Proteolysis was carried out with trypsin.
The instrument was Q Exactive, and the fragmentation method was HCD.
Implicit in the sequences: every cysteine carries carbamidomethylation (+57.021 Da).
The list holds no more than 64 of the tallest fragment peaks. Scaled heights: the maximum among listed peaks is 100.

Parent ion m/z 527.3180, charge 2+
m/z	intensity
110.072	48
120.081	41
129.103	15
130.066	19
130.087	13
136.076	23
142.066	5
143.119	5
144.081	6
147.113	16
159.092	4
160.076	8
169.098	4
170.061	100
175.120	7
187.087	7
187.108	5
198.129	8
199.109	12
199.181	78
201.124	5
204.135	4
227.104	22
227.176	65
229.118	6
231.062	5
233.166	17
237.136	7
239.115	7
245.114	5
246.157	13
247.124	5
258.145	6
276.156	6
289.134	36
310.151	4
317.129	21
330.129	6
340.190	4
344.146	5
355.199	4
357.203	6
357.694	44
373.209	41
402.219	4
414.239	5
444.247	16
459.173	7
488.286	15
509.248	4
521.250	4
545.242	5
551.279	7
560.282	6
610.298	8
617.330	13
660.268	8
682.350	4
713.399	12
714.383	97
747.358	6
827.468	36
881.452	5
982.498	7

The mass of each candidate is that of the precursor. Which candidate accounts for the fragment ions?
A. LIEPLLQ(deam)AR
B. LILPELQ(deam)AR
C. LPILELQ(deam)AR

Option B: LILPELQ(deam)AR.

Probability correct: 0.85
Fragment annotation:
- y6, 714.383
- a2, 199.181
- b2, 227.176
- y6²⁺, 357.694
- y7, 827.468
- y4, 488.286
- y5, 617.330
- y2, 246.157
- y1, 175.120
- y7²⁺, 414.239
- LPE internal, 340.190